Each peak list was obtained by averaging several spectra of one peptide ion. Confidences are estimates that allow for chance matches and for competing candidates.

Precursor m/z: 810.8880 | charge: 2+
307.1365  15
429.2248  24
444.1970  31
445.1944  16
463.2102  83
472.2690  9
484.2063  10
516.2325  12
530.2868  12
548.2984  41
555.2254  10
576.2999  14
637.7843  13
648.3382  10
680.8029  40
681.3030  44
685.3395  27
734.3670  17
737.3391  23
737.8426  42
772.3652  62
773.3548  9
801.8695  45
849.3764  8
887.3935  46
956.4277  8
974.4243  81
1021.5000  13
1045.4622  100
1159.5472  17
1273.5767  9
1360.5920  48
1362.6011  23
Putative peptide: FLSDIASDSLQHC[Carbamidomethyl]K (prob. 0.99)
Mods: carbamidomethylation on C13
Formula: C69H109N19O24S
Calculated mass: 1619.7614 Da
Intensity explained: 88%
Bonds covered: 12 of 13
Residues the ladder does not order: L10-Q11
Explained peaks:
ion	m/z
y2	307.1365
internal LSDI	429.2248
y3	444.1970
b4-H2O	445.1944
b4	463.2102
a5	548.2984
y4-NH3	555.2254
b5	576.2999
y12++	680.8029
y12++ iso1	681.3030
y5	685.3395
b7	734.3670
y13++	737.3391
b13++	737.8426
y6	772.3652
precursor-H2O++	801.8695
b8	849.3764
y7	887.3935
y8-H2O	956.4277
y8	974.4243
y9	1045.4622
b11-H2O	1159.5472
y11	1273.5767
y12	1360.5920

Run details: Sample species: Zea mays. Precursor fragmentation: CID.